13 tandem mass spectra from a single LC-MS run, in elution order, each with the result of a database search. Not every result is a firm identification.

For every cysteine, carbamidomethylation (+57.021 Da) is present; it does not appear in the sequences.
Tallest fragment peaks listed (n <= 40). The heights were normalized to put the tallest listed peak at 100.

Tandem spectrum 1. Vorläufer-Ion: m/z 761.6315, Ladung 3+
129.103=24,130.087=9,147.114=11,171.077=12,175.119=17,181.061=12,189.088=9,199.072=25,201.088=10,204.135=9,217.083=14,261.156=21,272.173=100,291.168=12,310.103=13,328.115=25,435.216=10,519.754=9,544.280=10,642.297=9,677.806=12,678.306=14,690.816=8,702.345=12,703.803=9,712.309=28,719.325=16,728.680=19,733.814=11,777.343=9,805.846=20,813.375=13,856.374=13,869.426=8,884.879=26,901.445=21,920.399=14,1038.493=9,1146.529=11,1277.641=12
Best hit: ESEAGTGSSEHEDGEREGS(+79.97)PR
ID confidence: firm, 99%
Modifications: phosphorylation on S19; Precursor mass error: +0.3 ppm; Order taken from the database: E1-S2, E3-S19
Fragment assignments:
m/z 175.119: y1
m/z 272.173: y2
m/z 217.083: b2
m/z 869.426: y8-H3PO4
m/z 435.216: y8-H3PO4++
m/z 733.814: y13-H3PO4++
m/z 777.343: y14-H3PO4++
m/z 805.846: y15-H3PO4++
m/z 856.374: y16-H3PO4++
m/z 884.879: y17-H3PO4++
m/z 920.399: y18-H3PO4++
m/z 199.072: b2-H2O
m/z 328.115: b3-H2O
m/z 189.088: a2
m/z 201.088: EA internal

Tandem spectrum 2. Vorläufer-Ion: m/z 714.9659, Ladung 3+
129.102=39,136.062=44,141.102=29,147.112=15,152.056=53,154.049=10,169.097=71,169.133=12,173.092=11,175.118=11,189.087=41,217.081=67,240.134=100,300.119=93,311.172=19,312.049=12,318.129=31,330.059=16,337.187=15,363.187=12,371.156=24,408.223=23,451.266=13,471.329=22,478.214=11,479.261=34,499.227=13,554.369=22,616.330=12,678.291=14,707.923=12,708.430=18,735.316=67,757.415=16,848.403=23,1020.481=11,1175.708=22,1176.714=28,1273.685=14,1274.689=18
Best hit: TGRDS(+79.97)PENGETAIGAEDSEK
ID confidence: fair, 80%
Alternatives: T(+79.97)GRDSPENGETAIGAEDSEK [speculative, 10%]
The site of the modification is ambiguous.
Fragment assignments for the first candidate:
m/z 147.112: y1
m/z 363.187: y3
m/z 478.214: y4
m/z 678.291: y6
m/z 735.316: y7
m/z 848.403: y8
m/z 1020.481: y10
m/z 129.102: y1-H2O
m/z 173.092: y3-H2O++
m/z 499.227: b5-H3PO4

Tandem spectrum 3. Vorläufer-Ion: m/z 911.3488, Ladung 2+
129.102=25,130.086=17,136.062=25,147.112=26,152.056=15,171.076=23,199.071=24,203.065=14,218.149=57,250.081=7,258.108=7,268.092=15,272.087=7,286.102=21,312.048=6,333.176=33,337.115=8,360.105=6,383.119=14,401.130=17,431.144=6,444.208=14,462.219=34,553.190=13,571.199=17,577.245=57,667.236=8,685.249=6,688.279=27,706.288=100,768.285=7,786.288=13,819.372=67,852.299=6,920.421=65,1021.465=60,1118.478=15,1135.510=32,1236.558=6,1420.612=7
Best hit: ESS(+79.97)DSTNTTIEDEDAK
ID confidence: tentative, 40%
Alternatives: ES(+79.97)SDSTNTTIEDEDAK [speculative, 35%]; ESSDS(+79.97)TNTTIEDEDAK [speculative, 20%]
The site of the modification is ambiguous.
Fragment assignments for the first candidate:
m/z 147.112: y1
m/z 218.149: y2
m/z 333.176: y3
m/z 462.219: y4
m/z 577.245: y5
m/z 706.288: y6
m/z 819.372: y7
m/z 920.421: y8
m/z 1021.465: y9
m/z 1135.510: y10
m/z 1236.558: y11
m/z 129.102: y1-H2O
m/z 130.086: y1-NH3
m/z 444.208: y4-H2O
m/z 688.279: y6-H2O
m/z 1118.478: y10-NH3
m/z 1420.612: y13-H2O
m/z 199.071: b2-H2O
m/z 286.102: b3-H3PO4
m/z 401.130: b4-H3PO4
m/z 203.065: DS internal
m/z 360.105: DED internal

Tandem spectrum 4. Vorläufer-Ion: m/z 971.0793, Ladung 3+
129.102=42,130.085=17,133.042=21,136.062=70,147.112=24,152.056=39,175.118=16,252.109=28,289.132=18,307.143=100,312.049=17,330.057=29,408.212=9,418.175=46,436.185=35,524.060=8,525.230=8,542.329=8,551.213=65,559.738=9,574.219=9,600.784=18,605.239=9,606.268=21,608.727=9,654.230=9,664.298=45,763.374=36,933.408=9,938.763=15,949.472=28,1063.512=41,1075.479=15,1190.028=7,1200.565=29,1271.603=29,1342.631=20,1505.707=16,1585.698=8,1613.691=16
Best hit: NHRES(+79.97)NSNQCVYAAHNSVVIDECK
ID confidence: fair, 65%
Alternatives: NHRESNS(+79.97)NQCVYAAHNSVVIDECK [speculative, 35%]
The site of the modification is ambiguous.
Fragment assignments for the first candidate:
m/z 147.112: y1
m/z 307.143: y2
m/z 436.185: y3
m/z 551.213: y4
m/z 664.298: y5
m/z 763.374: y6
m/z 949.472: y8
m/z 1063.512: y9
m/z 1200.565: y10
m/z 600.784: y10++
m/z 1271.603: y11
m/z 1342.631: y12
m/z 1505.707: y13
m/z 252.109: b2
m/z 408.212: b3
m/z 574.219: b9++
m/z 654.230: b10++
m/z 129.102: y1-H2O
m/z 130.085: y1-NH3
m/z 289.132: y2-H2O
m/z 418.175: y3-H2O
m/z 606.268: b5-H3PO4
m/z 525.230: b9-H3PO4++
m/z 605.239: b10-H3PO4++
m/z 1613.691: b14-H3PO4
m/z 1075.479: b19-H3PO4++
m/z 133.042: imm. C(cam)

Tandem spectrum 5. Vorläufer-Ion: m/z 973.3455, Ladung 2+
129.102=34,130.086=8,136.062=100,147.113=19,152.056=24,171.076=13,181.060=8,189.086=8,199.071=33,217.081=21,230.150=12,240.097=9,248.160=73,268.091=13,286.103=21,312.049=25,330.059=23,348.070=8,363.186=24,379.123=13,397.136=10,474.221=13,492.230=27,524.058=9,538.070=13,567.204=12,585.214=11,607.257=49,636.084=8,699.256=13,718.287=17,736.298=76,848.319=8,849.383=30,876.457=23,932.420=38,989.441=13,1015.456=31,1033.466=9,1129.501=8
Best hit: ESS(+79.97)ESTNTT(+79.97)IEDEDTK
ID confidence: speculative, 30%
Alternatives: ESSES(+79.97)TNTT(+79.97)IEDEDTK [speculative, 25%]; ESS(+79.97)ESTNT(+79.97)TIEDEDTK [speculative, 10%]; ESSES(+79.97)TNT(+79.97)TIEDEDTK [speculative, 10%]; anything else [speculative, 25%]
The site of the modification is ambiguous.
Fragment assignments for the first candidate:
m/z 147.113: y1
m/z 248.160: y2
m/z 363.186: y3
m/z 492.230: y4
m/z 607.257: y5
m/z 736.298: y6
m/z 849.383: y7
m/z 217.081: b2
m/z 129.102: y1-H2O
m/z 130.086: y1-NH3
m/z 230.150: y2-H2O
m/z 474.221: y4-H2O
m/z 718.287: y6-H2O
m/z 932.420: y8-H3PO4
m/z 1033.466: y9-H3PO4
m/z 199.071: b2-H2O
m/z 286.103: b3-H3PO4
m/z 189.086: a2

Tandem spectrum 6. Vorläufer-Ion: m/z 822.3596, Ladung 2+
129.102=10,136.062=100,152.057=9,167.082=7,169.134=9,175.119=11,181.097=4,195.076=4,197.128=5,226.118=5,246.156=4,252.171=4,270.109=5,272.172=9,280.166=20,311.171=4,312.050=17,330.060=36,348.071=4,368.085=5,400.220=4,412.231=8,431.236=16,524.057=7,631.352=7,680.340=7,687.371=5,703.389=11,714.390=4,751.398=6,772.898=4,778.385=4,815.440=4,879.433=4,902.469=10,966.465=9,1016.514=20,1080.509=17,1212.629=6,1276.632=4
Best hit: GET(+79.97)PVNSTM(+15.99)SIGQAR
ID confidence: firm, 99%
Modifications: phosphorylation on T3 and oxidation on M9; Precursor mass error: +1.5 ppm; Order taken from the database: G1-T3, P4-V5, S10-I11, G12-Q13
Fragment assignments:
m/z 175.119: y1
m/z 246.156: y2
m/z 431.236: y4
m/z 631.352: y6
m/z 778.385: y7
m/z 879.433: y8
m/z 966.465: y9
m/z 1080.509: y10
m/z 1276.632: y12
m/z 368.085: b3
m/z 714.390: y7-CH4SO
m/z 815.440: y8-CH4SO
m/z 902.469: y9-CH4SO
m/z 1016.514: y10-CH4SO
m/z 1212.629: y12-CH4SO
m/z 680.340: y13-H3PO4++
m/z 270.109: b3-H3PO4
m/z 311.171: PVN internal

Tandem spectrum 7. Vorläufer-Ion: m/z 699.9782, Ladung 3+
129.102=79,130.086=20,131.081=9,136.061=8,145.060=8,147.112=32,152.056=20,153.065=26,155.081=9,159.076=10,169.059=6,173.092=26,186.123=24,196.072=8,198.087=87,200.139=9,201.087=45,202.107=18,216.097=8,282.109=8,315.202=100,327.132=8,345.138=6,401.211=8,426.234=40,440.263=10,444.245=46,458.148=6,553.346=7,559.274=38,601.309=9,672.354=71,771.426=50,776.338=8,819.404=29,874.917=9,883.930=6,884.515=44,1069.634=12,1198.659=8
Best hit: GSAEGS(+79.97)SDEEGKLVIDEPAK
ID confidence: tentative, 55%
Alternatives: GSAEGSS(+79.97)DEEGKLVIDEPAK [tentative, 40%]
The site of the modification is ambiguous.
Fragment assignments for the first candidate:
m/z 147.112: y1
m/z 315.202: y3
m/z 444.245: y4
m/z 559.274: y5
m/z 672.354: y6
m/z 771.426: y7
m/z 884.515: y8
m/z 1069.634: y10
m/z 1198.659: y11
m/z 145.060: b2
m/z 216.097: b3
m/z 345.138: b4
m/z 129.102: y1-H2O
m/z 130.086: y1-NH3
m/z 200.139: y2-H2O
m/z 426.234: y4-H2O
m/z 198.087: b3-H2O
m/z 327.132: b4-H2O
m/z 131.081: SA-CO internal
m/z 159.076: SA internal
m/z 173.092: AE-CO internal
m/z 186.123: GK internal
m/z 201.087: AE internal

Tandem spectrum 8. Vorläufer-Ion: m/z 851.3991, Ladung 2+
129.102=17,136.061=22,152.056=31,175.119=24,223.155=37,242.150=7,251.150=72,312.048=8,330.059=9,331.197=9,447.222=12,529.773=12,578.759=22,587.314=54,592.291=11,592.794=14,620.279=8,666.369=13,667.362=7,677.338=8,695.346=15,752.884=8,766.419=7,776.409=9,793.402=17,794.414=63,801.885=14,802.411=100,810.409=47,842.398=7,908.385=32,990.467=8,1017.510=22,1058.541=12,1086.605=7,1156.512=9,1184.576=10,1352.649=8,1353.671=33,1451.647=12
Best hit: HLGGSGSVVPGS(+79.97)PSLDR
ID confidence: good, 90%
Modifications: phosphorylation on S12; Precursor mass error: -2.7 ppm; Order taken from the database: H1-L2, G3-V8, P10-S12, P13-D16
Fragment assignments:
m/z 175.119: y1
m/z 587.314: y5
m/z 908.385: y8
m/z 1451.647: y15
m/z 251.150: b2
m/z 695.346: b8
m/z 794.414: b9
m/z 810.409: y8-H3PO4
m/z 1353.671: y15-H3PO4
m/z 677.338: b8-H2O
m/z 776.409: b9-H2O
m/z 1017.510: b12-H3PO4
m/z 223.155: a2
m/z 766.419: a9
m/z 802.411: prec-H3PO4++
m/z 842.398: prec-H2O++

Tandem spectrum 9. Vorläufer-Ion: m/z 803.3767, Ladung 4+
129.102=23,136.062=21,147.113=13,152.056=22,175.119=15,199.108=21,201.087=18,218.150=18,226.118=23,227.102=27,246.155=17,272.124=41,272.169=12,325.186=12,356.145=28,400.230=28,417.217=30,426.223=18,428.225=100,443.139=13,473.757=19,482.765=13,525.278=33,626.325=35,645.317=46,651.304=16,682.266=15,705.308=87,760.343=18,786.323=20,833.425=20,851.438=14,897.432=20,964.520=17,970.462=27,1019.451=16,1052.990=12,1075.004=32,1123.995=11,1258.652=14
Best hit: RVGDPPQTLPEEPMEVQGAERTS(+79.97)PEPQR
ID confidence: fair, 80%
Alternatives: RVGDPPQTLPEEPMEVQGAERT(+79.97)SPEPQR [speculative, 5%]
The site of the modification is ambiguous.
Fragment assignments for the first candidate:
m/z 175.119: y1
m/z 400.230: y3
m/z 626.325: y5
m/z 1123.995: y19++
m/z 428.225: b4
m/z 525.278: b5
m/z 851.438: b8
m/z 426.223: b8++
m/z 964.520: b9
m/z 482.765: b9++
m/z 897.432: y16-H3PO4++
m/z 1075.004: y19-H3PO4++
m/z 833.425: b8-H2O
m/z 417.217: b8-H2O++
m/z 473.757: b9-H2O++
m/z 199.108: PE-CO internal
m/z 201.087: AE internal
m/z 226.118: PQ internal
m/z 227.102: PE internal
m/z 272.124: VGD internal
m/z 356.145: PEE internal

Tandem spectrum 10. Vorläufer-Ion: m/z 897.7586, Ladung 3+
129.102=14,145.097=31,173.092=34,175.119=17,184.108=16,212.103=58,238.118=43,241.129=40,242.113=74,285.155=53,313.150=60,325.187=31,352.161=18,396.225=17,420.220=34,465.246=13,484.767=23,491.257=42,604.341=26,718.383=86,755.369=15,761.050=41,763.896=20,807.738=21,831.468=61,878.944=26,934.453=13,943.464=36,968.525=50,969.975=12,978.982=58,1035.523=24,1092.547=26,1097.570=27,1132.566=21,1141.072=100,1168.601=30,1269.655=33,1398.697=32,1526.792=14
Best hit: TAS(+79.97)APNLAETEKETAEHLNLAGTSR
ID confidence: good, 95%
Modifications: phosphorylation on S3; Precursor mass error: -0.3 ppm; Order taken from the database: T1-A2, S3-A4, T10-E11, G22-S24
Fragment assignments:
m/z 175.119: y1
m/z 420.220: y4
m/z 491.257: y5
m/z 604.341: y6
m/z 718.383: y7
m/z 831.468: y8
m/z 968.525: y9
m/z 484.767: y9++
m/z 1097.570: y10
m/z 1168.601: y11
m/z 1269.655: y12
m/z 1398.697: y13
m/z 1526.792: y14
m/z 763.896: y14++
m/z 878.944: y16++
m/z 943.464: y17++
m/z 978.982: y18++
m/z 1035.523: y19++
m/z 1092.547: y20++
m/z 1141.072: y21++
m/z 173.092: b2
m/z 934.453: y17-H2O++
m/z 969.975: y18-H2O++
m/z 1132.566: y21-NH3++
m/z 242.113: b3-H3PO4
m/z 313.150: b4-H3PO4
m/z 145.097: a2
m/z 184.108: PN-CO internal
m/z 212.103: PN internal
m/z 325.187: PNL internal
m/z 396.225: APNL internal

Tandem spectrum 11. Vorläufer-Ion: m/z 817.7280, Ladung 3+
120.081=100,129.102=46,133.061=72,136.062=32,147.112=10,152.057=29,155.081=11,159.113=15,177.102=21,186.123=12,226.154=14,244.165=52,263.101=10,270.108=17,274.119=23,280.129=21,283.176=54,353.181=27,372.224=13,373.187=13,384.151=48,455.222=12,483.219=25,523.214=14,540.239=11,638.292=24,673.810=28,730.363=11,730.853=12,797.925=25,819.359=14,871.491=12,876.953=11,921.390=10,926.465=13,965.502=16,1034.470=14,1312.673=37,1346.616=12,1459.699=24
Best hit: MPS(+79.97)FGVSAPGKPSQEASLEVGAPK
ID confidence: fair, 80%
Alternatives: MPSFGVS(+79.97)APGKPSQEASLEVGAPK [speculative, 10%]
The site of the modification is ambiguous.
Fragment assignments for the first candidate:
m/z 147.112: y1
m/z 244.165: y2
m/z 372.224: y4
m/z 871.491: y9
m/z 1312.673: y13
m/z 797.925: y16++
m/z 876.953: y18++
m/z 129.102: y1-H2O
m/z 226.154: y2-H2O
m/z 283.176: PGK internal
m/z 120.081: imm. F

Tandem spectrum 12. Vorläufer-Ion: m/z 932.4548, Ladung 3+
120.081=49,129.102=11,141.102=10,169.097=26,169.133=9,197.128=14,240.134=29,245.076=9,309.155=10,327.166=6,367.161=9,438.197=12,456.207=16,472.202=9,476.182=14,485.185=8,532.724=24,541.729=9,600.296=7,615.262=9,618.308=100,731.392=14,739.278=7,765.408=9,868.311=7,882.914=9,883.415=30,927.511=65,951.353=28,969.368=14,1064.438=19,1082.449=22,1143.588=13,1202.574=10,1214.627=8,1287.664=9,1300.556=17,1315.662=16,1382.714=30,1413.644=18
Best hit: RGSGS(+79.97)VDETLFALPAASEPVIPSSAEK
ID confidence: tentative, 50%
Alternatives: RGS(+79.97)GSVDETLFALPAASEPVIPSSAEK [tentative, 40%]
The site of the modification is ambiguous.
Fragment assignments for the first candidate:
m/z 618.308: y6
m/z 731.392: y7
m/z 927.511: y9
m/z 1143.588: y11
m/z 1214.627: y12
m/z 1382.714: y14
m/z 739.278: b7
m/z 868.311: b8
m/z 969.368: b9
m/z 485.185: b9++
m/z 1082.449: b10
m/z 541.729: b10++
m/z 615.262: b11++
m/z 1300.556: b12
m/z 1413.644: b13
m/z 129.102: y1-H2O
m/z 600.296: y6-H2O
m/z 951.353: b9-H2O
m/z 476.182: b9-H2O++
m/z 1064.438: b10-H2O
m/z 532.724: b10-H2O++
m/z 1202.574: b12-H3PO4
m/z 1315.662: b13-H3PO4
m/z 141.102: PA-CO internal
m/z 169.097: PA internal
m/z 169.133: PV-CO internal
m/z 197.128: PV internal
m/z 240.134: PAA internal
m/z 245.076: DE internal
m/z 327.166: PAAS internal
m/z 456.207: PAASE internal
m/z 472.202: PSSAE internal
m/z 120.081: imm. F

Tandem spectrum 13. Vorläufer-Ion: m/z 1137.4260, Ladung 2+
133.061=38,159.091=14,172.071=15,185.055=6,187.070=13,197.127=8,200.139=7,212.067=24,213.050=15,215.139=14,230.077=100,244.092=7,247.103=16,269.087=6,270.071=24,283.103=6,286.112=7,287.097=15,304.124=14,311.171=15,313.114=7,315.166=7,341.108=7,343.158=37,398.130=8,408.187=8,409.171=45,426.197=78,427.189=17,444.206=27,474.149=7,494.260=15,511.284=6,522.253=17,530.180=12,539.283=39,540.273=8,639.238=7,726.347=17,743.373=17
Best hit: DNLTLWTS(+79.97)DQQDDDGGEGNN
ID confidence: fair, 70%
Alternatives: DNLTLWT(+79.97)SDQQDDDGGEGNN [speculative, 20%]
The site of the modification is ambiguous.
Fragment assignments for the first candidate:
m/z 133.061: y1
m/z 247.103: y2
m/z 304.124: y3
m/z 230.077: b2
m/z 343.158: b3
m/z 444.206: b4
m/z 743.373: b6
m/z 286.112: y3-H2O
m/z 287.097: y3-NH3
m/z 530.180: y6-NH3
m/z 212.067: b2-H2O
m/z 213.050: b2-NH3
m/z 426.197: b4-H2O
m/z 539.283: b5-H2O
m/z 540.273: b5-NH3
m/z 726.347: b6-NH3
m/z 315.166: a3
m/z 172.071: GN internal
m/z 187.070: GE internal
m/z 197.127: LT-H2O internal
m/z 215.139: LT internal
m/z 244.092: DQ internal
m/z 474.149: QDDD internal
m/z 159.091: imm. W

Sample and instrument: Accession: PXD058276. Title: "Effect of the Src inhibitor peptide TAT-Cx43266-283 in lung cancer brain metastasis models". Material from Mus musculus was analysed. The study tests whether the Src inhibitor peptide TAT-Cx43266-283 acts against lung cancer brain metastasis, using cancer stem cells from the murine LLC lung cancer line in vitro and as intracranial implants in immunocompetent mice. Phosphoproteomics of cells or brain tumour tissue was used to find signalling pathways changed by the peptide. Lysis in 8 M urea/HEPES with phosphatase inhibitors, reduction with DTT, alkylation with iodoacetamide, immobilized trypsin digestion, AssayMAP Bravo desalting and TiO2 phosphopeptide enrichment; LC-MS/MS on a Q Exactive. Recorded for this sample: extract: phosphopeptides (titanium dioxide enrichment). Proteolysis: trypsin. Acquired on Q Exactive.